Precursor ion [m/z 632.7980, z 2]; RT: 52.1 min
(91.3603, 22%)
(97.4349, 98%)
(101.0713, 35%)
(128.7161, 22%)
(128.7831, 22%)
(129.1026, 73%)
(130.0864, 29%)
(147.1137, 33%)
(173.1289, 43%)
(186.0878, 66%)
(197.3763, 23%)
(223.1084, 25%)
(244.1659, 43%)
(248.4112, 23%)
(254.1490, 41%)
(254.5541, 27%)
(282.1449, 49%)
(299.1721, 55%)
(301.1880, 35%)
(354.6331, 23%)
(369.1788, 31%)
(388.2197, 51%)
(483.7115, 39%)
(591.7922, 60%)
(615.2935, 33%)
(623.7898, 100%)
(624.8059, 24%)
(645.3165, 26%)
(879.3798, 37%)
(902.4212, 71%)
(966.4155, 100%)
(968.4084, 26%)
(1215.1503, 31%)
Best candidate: QGISSM[Oxidation]QESGPK
Estimated probability: 99%
Mods: oxidation on M6
Chemical formula: C50H85N15O21S
Precursor mass error: +3.9 ppm
Share of listed intensity explained: 62%
Backbone bonds with an ion: 8 of 11
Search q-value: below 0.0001
Source protein: General transcription factor IIE subunit 2 (Gtf2e2, Q9D902)
Protein positions: 241-252
Organism: Mus musculus
Order taken from the database: Q1-G2, S5-M6, Q7-E8
Fragment matches: [(147.1137, "y_1"), (244.1659, "y_2"), (301.1880, "y_3"), (388.2197, "y_4"), (645.3165, "y_6"), (879.3798, "y_8"), (966.4155, "y_9"), (483.7115, "y_9²⁺"), (186.0878, "b_2"), (299.1721, "b_3"), (129.1026, "y_1-H2O"), (130.0864, "y_1-NH3"), (902.4212, "y_9-CH4SO"), (282.1449, "b_3-NH3"), (369.1788, "b_4-NH3"), (101.0713, "a_1"), (623.7898, "parent-H2O²⁺")]

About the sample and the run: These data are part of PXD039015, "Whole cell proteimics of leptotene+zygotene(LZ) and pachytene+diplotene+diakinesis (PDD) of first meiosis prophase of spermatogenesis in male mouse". Species: Mus musculus. Protease used: trypsin. Mass spectrometer Q Exactive Plus, fragmentation HCD.